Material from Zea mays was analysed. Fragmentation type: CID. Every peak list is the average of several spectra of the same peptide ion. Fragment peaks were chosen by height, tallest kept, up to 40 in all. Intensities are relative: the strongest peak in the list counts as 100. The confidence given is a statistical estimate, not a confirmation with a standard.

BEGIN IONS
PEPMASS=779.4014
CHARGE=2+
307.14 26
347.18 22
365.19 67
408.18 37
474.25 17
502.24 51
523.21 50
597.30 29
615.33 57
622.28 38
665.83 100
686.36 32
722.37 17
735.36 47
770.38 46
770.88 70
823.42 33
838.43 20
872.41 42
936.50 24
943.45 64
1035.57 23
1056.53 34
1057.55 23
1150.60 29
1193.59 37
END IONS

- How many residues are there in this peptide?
  Peptide length = 13 residues.

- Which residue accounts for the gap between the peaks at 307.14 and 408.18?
  The spacing comes out at 101.04. That corresponds to threonine (T), residue mass 101.05.

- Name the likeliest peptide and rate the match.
  NIHHLAHLVDTC(cam)K
Probability correct: 99%

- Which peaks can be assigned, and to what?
  307.14 is y2 | 347.18 is b3-H2O | 365.19 is b3 | 408.18 is y3 | 474.25 is a4 | 502.24 is b4 | 523.21 is y4 | 597.30 is y10++ | 615.33 is b5 | 622.28 is y5 | 665.83 is y11++ | 686.36 is b6 | 722.37 is y12++ | 735.36 is y6 | 770.38 is precursor-H2O++ | 770.88 is precursor-NH3++ | 823.42 is b7 | 872.41 is y7 | 936.50 is b8 | 943.45 is y8 | 1035.57 is b9 | 1056.53 is y9 | 1057.55 is y9 13C | 1150.60 is b10 | 1193.59 is y10

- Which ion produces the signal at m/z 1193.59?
  The m/z 1193.59 peak is y10, meaning the last 10 residues (HLAHLVDTCK), charge 1+.

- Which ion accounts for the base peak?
  The identity of the m/z 665.83 peak is y11++: the last 11 residues (HHLAHLVDTCK), charge 2+.

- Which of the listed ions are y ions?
  y2, y3, y4, y5, y6, y7, y8, y9, y10, y11 and y12.